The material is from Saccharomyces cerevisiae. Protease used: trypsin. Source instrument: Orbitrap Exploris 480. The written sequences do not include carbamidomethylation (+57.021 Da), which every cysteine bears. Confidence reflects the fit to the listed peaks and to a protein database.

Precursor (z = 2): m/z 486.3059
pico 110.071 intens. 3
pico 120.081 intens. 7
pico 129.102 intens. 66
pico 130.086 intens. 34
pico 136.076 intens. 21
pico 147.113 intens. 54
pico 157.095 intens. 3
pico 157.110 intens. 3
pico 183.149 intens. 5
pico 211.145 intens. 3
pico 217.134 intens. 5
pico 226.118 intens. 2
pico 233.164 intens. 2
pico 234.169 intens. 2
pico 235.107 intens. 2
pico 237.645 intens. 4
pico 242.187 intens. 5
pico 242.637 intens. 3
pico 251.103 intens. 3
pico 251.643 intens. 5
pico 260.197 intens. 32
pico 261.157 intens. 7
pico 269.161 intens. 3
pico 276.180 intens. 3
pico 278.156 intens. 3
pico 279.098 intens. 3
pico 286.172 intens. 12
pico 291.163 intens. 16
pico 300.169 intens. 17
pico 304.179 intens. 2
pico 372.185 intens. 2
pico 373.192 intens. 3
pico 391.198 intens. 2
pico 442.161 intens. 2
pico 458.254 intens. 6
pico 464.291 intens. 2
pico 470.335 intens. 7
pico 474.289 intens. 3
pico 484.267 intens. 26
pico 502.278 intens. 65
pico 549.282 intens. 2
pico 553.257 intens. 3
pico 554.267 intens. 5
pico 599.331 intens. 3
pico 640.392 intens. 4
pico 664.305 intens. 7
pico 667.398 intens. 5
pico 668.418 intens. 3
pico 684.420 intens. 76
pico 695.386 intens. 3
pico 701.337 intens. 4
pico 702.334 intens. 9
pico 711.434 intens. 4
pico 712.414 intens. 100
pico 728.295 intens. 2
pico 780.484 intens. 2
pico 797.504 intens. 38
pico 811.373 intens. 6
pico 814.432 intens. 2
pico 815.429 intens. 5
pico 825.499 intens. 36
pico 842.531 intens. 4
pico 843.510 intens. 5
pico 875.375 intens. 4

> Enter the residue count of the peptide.
Number of residues: 8.

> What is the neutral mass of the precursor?
The value is 970.597 Da, the product of (m/z − 1.00728) and 2.

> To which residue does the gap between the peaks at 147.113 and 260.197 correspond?
The gap equals 113.084 and corresponds to leucine or isoleucine (L/I), which has a residue mass of 113.084.

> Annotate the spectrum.
  147.113 y1
  260.197 y2
  470.335 y4
  304.179 b2
  502.278 b4
  251.643 b4^2
  599.331 b5
  300.169 b5^2
  712.414 b6
  825.499 b7
  129.102 y1-18
  130.086 y1-17
  242.187 y2-18
  484.267 b4-18
  242.637 b4-18^2
  291.163 b5-18^2
  695.386 b6-17
  276.180 a2
  684.420 a6
  797.504 a7
  183.149 internal-PI-28
  211.145 internal-PI
  120.081 imm(F)

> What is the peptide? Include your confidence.
  RFPTPILK	secure, 98%

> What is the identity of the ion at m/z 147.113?
At m/z 147.113 the ion is y1, which denotes the last residue (K), charge 1+.

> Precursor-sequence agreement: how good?
The calculated m/z comes out at 486.3055, for an error of +0.9 ppm.